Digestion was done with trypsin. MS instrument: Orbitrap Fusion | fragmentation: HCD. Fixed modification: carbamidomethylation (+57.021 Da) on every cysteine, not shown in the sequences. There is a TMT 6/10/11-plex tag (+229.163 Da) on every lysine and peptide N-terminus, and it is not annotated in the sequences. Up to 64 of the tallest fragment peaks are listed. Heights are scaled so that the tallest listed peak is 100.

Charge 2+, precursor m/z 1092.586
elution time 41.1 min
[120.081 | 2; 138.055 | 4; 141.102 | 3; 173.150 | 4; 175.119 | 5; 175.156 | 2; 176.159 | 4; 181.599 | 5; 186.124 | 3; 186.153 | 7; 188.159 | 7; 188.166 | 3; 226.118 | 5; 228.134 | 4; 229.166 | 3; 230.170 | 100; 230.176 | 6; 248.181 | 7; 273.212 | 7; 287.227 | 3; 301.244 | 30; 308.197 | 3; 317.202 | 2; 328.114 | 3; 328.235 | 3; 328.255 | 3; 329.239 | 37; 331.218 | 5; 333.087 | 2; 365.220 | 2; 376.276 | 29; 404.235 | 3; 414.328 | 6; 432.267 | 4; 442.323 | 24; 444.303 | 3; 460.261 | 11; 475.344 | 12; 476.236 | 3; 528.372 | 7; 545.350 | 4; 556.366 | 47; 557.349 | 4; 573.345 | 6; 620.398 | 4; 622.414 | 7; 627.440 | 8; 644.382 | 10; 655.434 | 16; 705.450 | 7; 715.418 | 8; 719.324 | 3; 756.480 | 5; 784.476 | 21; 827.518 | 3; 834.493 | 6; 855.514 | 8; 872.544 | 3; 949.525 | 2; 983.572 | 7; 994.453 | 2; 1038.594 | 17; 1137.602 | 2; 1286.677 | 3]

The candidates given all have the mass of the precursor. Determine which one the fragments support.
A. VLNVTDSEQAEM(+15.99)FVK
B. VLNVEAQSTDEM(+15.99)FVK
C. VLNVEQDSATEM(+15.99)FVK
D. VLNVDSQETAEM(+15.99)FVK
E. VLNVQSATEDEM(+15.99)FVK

B

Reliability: 99%
Peak annotations:
* 376.276 = y1
* 475.344 = y2
* 622.414 = y3
* 329.239 = b1
* 442.323 = b2
* 556.366 = b3
* 655.434 = b4
* 784.476 = b5
* 855.514 = b6
* 983.572 = b7
* 1286.677 = b10
* 705.450 = y4-CH4SO
* 834.493 = y5-CH4SO
* 949.525 = y6-CH4SO
* 1137.602 = y8-CH4SO
* 301.244 = a1
* 414.328 = a2
* 528.372 = a3
* 627.440 = a4
* 756.480 = a5
* 827.518 = a6
* 228.134 = int(LN)
* 120.081 = immonium F
* 230.170 = whole tag